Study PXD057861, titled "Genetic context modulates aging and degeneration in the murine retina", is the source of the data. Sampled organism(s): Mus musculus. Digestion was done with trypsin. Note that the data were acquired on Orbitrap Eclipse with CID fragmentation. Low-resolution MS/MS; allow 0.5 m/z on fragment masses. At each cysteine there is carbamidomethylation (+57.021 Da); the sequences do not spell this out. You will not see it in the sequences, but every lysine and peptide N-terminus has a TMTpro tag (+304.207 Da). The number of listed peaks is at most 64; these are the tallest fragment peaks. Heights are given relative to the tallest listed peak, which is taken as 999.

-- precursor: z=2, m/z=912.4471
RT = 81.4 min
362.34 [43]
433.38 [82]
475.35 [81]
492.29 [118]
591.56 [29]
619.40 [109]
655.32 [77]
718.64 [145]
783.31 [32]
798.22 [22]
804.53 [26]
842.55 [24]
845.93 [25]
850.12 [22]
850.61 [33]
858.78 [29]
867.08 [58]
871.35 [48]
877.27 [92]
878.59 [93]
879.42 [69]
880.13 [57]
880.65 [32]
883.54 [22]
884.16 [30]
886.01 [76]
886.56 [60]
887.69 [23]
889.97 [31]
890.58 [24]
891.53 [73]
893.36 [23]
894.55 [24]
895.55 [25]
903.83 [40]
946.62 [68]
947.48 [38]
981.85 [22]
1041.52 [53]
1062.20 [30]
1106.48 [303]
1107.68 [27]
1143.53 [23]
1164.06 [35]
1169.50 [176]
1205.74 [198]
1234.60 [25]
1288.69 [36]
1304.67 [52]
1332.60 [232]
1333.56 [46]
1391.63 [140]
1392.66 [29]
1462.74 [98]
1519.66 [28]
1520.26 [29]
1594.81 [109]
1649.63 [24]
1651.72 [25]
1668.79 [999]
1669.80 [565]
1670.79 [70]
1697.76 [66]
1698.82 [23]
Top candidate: GAWVCYQYPGYR - very high
Precursor mass error: +0.6 ppm | Share of listed intensity explained: 43% | Measured neutral mass: 1822.880 Da | Order taken from the database: P9-Y11
Peak annotations:
b1	362.34
b2	433.38
y4-NH3	475.35
y4	492.29
a3	591.56
b3	619.40
y5	655.32
b4	718.64
y6	783.31
a5	850.61
b5	878.59
y7	946.62
y7 M+1	947.48
b6	1041.52
y8	1106.48
y8 M+1	1107.68
b7	1169.50
y9	1205.74
a8	1304.67
b8	1332.60
b8 M+1	1333.56
y10	1391.63
y10 M+1	1392.66
y11	1462.74
b11	1649.63